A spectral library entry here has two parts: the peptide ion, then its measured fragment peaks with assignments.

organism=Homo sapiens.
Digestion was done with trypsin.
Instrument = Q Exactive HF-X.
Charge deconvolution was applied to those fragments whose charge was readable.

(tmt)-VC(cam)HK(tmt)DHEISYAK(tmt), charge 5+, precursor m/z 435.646
102.055 7 Imm-E
110.072 34 Imm-H
119.049 9
136.076 75 Imm-Y
175.120 5
225.099 4
230.171 47 cleaved tag
248.181 5
307.216 4
307.718 5
331.256 4
376.277 97 y1
447.314 44 y2
489.270 5 b2
505.319 5
598.335 8 a3
657.471 5
955.594 6 a4
983.589 15 b4
1000.614 9
1098.616 92 b5
1189.670 9
1207.680 93 a6
1217.664 11 b6-H2O
1235.675 71 b6
1305.833 22
1318.715 10
1336.723 46 a7
1346.707 10 b7-H2O
1364.718 100 b7
1431.796 12
1449.807 14 a8
1477.803 13 b8
1528.812 5
1546.824 41 b9-H2O
1564.835 11 b9
1860.237 10
1865.260 19
2017.366 17
2019.374 35
P(correct): 0.99

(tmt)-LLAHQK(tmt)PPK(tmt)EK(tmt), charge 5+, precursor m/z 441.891
101.071 8 Imm-Q
102.055 9 Imm-E
110.072 84 Imm-H
120.081 7
136.076 25
175.119 15
201.124 10
230.171 100 cleaved tag
315.260 6 a1
330.271 7
343.255 25 b1
360.200 17
376.277 42 y1
386.261 13
445.262 20
456.340 33 b2
473.330 9
486.327 7 QK(tmt) internal
514.340 10
527.377 58 b3
588.311 10
636.442 9 a4
664.436 18 b4
681.463 15
792.495 12 b5
802.506 7
899.559 21
937.584 7
959.632 46 y4
1056.684 75 y5
1110.658 7
1138.654 26
1149.754 12 b6
1223.744 9
1256.816 7
1367.851 13
1413.943 24 y6
1524.979 13 y7-NH3
1542.002 27 y7
1679.061 9 y8
P(correct): 0.99